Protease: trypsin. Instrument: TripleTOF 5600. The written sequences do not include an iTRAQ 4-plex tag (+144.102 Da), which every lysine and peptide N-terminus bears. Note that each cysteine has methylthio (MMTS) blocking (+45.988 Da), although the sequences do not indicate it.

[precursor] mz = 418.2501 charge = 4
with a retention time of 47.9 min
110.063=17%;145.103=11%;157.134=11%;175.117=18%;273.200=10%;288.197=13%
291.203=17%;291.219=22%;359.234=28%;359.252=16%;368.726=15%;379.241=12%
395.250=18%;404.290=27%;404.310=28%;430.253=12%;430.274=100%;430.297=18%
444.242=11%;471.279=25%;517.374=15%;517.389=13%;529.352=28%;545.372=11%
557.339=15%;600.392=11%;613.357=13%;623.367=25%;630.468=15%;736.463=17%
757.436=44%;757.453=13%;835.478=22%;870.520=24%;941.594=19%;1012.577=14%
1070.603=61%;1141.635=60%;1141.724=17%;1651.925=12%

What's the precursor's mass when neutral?
Result 1668.971 Da; calc: (m/z − 1.00728) × 4.

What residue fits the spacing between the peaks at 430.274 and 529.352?
The gap comes to 99.078. The residue that fits is valine (V), residue mass 99.068.

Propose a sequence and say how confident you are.
KQPDLAEAVAAIR - very high

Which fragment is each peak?
175.117,y1
288.197,y2
359.234,y3
430.274,y4
471.279,b6^2+
517.374,a2
529.352,y5
545.372,b2
600.392,y6
757.453,b4
870.520,b5
1070.603,b7
1141.635,b8

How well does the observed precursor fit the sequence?
The calculated m/z equals 418.2514; accordingly, the error equals -3.2 ppm.

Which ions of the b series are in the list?
b2, b4, b5, b6, b7 and b8.

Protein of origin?
Translation initiation factor eIF2B subunit alpha (At1g72340, A0A1P8AVS2), residues 121 to 133 (other genes whose proteins hold it: 2).

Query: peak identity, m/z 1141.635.
m/z: 1141.635 | Ion: b8 | Description: the first 8 residues (KQPDLAEA), charge 1+